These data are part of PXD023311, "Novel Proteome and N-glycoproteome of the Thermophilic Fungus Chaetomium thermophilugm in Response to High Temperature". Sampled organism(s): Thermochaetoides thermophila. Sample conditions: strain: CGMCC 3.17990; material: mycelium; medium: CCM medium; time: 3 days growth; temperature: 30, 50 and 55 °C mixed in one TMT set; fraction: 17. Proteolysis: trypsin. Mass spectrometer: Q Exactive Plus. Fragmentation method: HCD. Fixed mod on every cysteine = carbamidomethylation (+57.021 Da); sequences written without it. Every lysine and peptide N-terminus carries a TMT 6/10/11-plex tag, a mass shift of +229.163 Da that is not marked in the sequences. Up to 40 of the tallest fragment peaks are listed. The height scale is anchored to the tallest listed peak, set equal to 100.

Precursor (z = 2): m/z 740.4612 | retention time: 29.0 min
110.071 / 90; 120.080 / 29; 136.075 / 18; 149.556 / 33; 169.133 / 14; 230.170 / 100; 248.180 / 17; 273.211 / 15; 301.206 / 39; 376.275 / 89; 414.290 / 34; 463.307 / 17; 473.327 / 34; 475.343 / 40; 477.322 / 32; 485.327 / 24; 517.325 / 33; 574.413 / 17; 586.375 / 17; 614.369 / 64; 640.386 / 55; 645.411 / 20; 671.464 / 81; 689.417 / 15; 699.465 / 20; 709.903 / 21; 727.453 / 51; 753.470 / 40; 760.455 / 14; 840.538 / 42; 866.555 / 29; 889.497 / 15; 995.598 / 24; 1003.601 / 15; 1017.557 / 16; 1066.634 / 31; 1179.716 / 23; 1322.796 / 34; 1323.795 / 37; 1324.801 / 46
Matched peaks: 376.28 y1; 477.32 y2; 640.39 y3; 753.47 y4; 866.56 y5; 995.60 y6; 1066.63 y7; 1179.72 y8; 301.21 b1; 414.29 b2; 485.33 b3; 614.37 b4; 727.45 b5; 840.54 b6; 1003.60 b7; 273.21 a1; 586.38 a4; 136.08 imm Y; 230.17 whole tag
Candidate: ALAEIIYTK (0.99)
Modifications: only the fixed ones; Calculated mass: 1478.9114 Da; Explained intensity: 54%; Backbone bonds with an ion: 8 of 8; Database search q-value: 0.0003; Precursor neutral mass: 1478.908 Da; Order not shown by the fragments: none